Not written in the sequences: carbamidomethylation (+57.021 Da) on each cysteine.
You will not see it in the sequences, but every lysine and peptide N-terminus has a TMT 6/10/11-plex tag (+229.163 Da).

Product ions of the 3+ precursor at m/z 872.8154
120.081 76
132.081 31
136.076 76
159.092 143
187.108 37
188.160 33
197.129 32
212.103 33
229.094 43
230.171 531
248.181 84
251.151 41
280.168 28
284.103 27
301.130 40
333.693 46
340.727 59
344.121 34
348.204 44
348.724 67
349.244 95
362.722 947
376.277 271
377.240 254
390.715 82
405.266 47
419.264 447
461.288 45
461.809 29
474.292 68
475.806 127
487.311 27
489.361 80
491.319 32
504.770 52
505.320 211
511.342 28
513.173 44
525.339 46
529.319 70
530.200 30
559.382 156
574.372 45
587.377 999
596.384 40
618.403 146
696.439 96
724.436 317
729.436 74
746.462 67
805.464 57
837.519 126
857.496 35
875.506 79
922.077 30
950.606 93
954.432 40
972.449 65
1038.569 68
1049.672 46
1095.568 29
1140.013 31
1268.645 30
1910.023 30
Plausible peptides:
1. FPLHLLVWNNDYEQLEK, 0.99
Modified residues: only the fixed ones; Formula: C118[13C]8H188N26[15N]2O32; Calculated mass: 2615.4154 Da; Error: +3.4 ppm; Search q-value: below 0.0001; Source protein: Ankyrin repeat domain-containing protein 13A (Ankrd13a, Q80UP5); Protein positions: 11-27; Organism: Mus musculus; Precursor neutral mass: 2615.424 Da; Order not shown by the fragments: W8-D11
Fragment ions:
376.277 y1
505.320 y2
618.403 y3
746.462 y4
875.506 y5
1038.569 y6
377.240 b1
474.292 b2
587.377 b3
724.436 b4
362.722 b4++
837.519 b5
419.264 b5++
950.606 b6
475.806 b6++
1049.672 b7
525.339 b7++
487.311 y2-H2O
729.436 y4-NH3
857.496 y5-H2O
349.244 a1
559.382 a3
696.439 a4
229.094 int. NN
251.151 int. LH
301.130 int. WN
344.121 int. NND
348.204 int. PLH
461.288 int. PLHL
530.200 int. WNND
574.372 int. PLHLL
120.081 Imm-F
136.076 Imm-Y
159.092 Imm-W
230.171 intact tag

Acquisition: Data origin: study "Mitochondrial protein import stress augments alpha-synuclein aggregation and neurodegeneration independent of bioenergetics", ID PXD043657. The sample is from Mus musculus. Conditions of this sample: material: spinal cord, Triton X-100 insoluble fraction; extract: 0.5% Triton X-100 insoluble fraction. The proteins underwent trypsin digestion. Which instrument? Orbitrap Fusion Lumos.